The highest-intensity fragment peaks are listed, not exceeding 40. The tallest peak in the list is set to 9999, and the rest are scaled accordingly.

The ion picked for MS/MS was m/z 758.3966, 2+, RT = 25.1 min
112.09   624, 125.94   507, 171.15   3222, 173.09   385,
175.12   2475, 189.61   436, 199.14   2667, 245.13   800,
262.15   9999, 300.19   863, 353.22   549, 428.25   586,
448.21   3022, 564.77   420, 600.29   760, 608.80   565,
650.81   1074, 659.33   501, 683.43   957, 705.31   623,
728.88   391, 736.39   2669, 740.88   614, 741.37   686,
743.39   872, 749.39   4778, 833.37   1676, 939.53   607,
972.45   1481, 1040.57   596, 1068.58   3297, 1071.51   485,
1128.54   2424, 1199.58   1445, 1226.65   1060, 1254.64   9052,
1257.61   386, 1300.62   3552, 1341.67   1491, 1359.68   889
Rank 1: VVTAGVRQQEGESR
How sure: 0.99
Alternative assignments: -
Elemental formula: C61H106N22O23
Precursor neutral mass: 1514.779 Da
Specificity: one end was not made by the enzyme
Peak identities:
262.15,y2
1254.64,b12
749.39,precursor-H2O²⁺
1300.62,y12-NH3
1068.58,b10
171.15,a2
448.21,y4
199.14,b2
175.12,y1
1128.54,y10-NH3
833.37,y7
1341.67,b13
972.45,y8-NH3
650.81,y12-NH3²⁺
1226.65,a12
300.19,b3
245.13,y2-NH3
600.29,y11-NH3²⁺
112.09,imm R-NH3
705.31,y6
939.53,b9
428.25,b5
608.80,y11²⁺
353.22,b4-H2O
659.33,y12²⁺
1071.51,y9-NH3
564.77,y10-NH3²⁺
173.09,int(TA)

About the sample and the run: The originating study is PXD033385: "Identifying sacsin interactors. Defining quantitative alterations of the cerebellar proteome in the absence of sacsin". Organisms in this study: Homo sapiens and Mus musculus. Recorded for this sample: strain: C57BL/6; material: cerebellum; genotype: wild type; extract: whole tissue lysate (8 M urea); method: Orbitrap Exploris 480. The peptides come from proteins digested with trypsin. Ion dissociation was performed by HCD.